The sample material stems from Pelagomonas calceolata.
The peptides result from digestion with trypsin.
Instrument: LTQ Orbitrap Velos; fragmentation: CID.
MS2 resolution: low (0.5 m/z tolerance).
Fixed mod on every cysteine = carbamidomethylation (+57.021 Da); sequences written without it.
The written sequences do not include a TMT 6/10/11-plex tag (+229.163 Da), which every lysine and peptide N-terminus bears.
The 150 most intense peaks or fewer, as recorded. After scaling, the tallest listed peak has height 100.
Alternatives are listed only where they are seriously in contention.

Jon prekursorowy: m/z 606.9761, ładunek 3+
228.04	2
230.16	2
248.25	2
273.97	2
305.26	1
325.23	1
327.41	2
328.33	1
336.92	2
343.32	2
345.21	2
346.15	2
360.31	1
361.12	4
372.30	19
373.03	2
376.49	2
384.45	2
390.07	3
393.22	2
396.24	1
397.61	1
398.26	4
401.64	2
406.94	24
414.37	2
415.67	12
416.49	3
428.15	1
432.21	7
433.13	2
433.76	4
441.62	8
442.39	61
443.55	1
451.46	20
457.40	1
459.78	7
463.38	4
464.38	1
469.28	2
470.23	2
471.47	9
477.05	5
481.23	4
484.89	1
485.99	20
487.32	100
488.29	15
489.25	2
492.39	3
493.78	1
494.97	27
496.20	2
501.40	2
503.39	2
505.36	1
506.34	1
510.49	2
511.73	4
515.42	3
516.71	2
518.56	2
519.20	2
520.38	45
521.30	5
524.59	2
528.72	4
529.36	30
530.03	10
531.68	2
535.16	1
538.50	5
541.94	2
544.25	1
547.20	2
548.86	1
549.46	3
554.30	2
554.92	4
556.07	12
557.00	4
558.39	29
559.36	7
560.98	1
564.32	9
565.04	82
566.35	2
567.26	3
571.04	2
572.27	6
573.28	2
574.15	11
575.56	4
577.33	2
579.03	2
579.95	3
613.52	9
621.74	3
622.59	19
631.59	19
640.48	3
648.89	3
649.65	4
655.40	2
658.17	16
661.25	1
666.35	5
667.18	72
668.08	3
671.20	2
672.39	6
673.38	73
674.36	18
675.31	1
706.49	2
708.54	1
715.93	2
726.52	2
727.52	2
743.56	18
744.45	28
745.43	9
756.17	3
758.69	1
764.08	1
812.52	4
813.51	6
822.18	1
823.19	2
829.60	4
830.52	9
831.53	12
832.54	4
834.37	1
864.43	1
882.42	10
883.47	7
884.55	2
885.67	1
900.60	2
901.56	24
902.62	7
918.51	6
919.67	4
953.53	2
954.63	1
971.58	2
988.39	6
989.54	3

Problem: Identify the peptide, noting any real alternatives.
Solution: {"LQSNASASSADAPSQR": "very strong, 99%"}

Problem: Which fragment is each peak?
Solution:
ion	m/z
y3-H2O or b5^2	372.30
y9^2	459.78
b2	471.47
b8-H2O^2	485.99
y4	487.32
y4 isotope	488.29
b8^2	494.97
b9-H2O^2	529.36
y5 or b3	558.39
b10-H2O^2	565.04
b10^2 or y12^2	574.15
b11-H2O^2 or y13-H2O^2	622.59
y13^2 or b11^2	631.59
b12^2	667.18
b4	672.39
y6	673.38
y6 isotope	674.36
b5	743.56
y7	744.45
y7 isotope	745.43
b6-H2O	812.52
b6	830.52
y8	831.53
y8 isotope	832.54
b7	901.56
b7 isotope	902.62
y9	918.51
y9 isotope	919.67